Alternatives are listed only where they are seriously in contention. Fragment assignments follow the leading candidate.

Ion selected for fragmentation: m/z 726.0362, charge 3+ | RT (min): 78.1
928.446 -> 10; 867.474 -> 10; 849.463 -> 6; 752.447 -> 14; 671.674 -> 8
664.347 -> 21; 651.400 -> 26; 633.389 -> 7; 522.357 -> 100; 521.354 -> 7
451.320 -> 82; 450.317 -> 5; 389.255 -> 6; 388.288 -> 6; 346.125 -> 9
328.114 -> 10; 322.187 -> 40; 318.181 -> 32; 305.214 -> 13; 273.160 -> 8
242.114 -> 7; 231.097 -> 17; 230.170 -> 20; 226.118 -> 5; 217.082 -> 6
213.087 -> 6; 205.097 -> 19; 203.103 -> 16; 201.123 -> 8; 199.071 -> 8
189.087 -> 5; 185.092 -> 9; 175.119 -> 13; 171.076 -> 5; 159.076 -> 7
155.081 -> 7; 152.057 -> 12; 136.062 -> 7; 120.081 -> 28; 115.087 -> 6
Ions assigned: y1 451.320 | y2 522.357 | y3 651.400 | y4 752.447 | y5 867.474 | b2 205.097 | b3 318.181 | y3-H2O 633.389 | y5-H2O 849.463 | internal SA 159.076 | internal TS-H2O 171.076 | internal TT-H2O 185.092 | internal TS 189.087 | internal DT-H2O 199.071 | internal VT 201.123 | internal TT 203.103 | internal TE-H2O 213.087 | internal DT 217.082 | internal TE 231.097 | internal TED-H2O 328.114 | internal TED 346.125 | Imm-F 120.081 | cleaved tag 305.214
Peptide candidates:
#1 FGIVTSSAGTGTTEDTEAK[+304.2071] (confidence 0.90)
PTMs: a TMTpro tag on K19; Chemical formula: C86[13C]7H151N21[15N]2O36; Theoretical neutral mass: 2175.0868 Da; Share of listed intensity explained: 70%; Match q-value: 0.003; Protein's organism: Homo sapiens

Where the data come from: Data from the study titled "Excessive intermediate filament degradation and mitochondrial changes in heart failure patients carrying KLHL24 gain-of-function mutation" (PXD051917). The specimen is from Homo sapiens. Peptides were produced with trypsin as the protease. Tandem mass spectra were obtained on Orbitrap Exploris 480 by means of HCD fragmentation.